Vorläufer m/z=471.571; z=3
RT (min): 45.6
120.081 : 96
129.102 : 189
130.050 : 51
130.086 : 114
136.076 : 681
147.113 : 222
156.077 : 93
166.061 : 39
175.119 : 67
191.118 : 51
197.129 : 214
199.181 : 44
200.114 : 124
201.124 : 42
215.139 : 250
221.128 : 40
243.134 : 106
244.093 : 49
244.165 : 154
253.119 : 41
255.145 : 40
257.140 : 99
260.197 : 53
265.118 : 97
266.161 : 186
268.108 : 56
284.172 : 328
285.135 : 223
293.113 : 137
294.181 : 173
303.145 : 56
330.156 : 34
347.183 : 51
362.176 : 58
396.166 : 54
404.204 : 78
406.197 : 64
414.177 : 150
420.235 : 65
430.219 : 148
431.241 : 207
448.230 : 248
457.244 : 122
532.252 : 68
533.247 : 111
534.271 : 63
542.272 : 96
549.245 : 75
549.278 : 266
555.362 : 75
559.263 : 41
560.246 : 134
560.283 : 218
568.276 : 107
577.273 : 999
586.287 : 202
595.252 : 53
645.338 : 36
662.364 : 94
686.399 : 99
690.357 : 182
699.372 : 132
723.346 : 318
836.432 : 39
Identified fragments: 147.113 (y1 +K), 284.172 (y2 +H), 431.241 (y3 +F), 560.283 (y4 +E), 723.346 (y5 +Y), 362.176 (y5²⁺), 836.432 (y6 +I), 200.114 (b1 +(carb)-R), 347.183 (b2 +F), 448.230 (b3 +T), 577.273 (b4 +E), 690.357 (b5 +I), 129.102 (y1-H2O), 130.086 (y1-NH3), 266.161 (y2-H2O), 542.272 (y4-H2O), 330.156 (b2-NH3), 430.219 (b3-H2O), 559.263 (b4-H2O), 560.246 (b4-NH3), 420.235 (a3), 549.278 (a4), 662.364 (a5), 215.139 (int. EI-CO), 243.134 (int. EI), 257.140 (int. FH-CO), 265.118 (int. YE-CO), 285.135 (int. FH), 293.113 (int. YE), 396.166 (int. EFH-H2O), 406.197 (int. EIY), 414.177 (int. EFH), 120.081 (immonium F), 136.076 (immonium Y)
Proposed sequence: (carb)-RFTEIYEFHK (confidence 0.99)
Intensity explained: 72% | Order not shown by the fragments: none

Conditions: Sample organism: Homo sapiens. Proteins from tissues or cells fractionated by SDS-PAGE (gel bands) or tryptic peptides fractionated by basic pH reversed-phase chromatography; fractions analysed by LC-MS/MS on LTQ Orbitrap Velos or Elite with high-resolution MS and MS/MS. Conditions of this sample: clinical group: histologically normal; time: adult; material: monocytes; extract: basic reversed-phase peptide fractionation; method: basic reversed-phase fractionation, LTQ Orbitrap Elite; fraction: 12. Peptides were generated by digestion with trypsin. Fragmentation was carried out by HCD.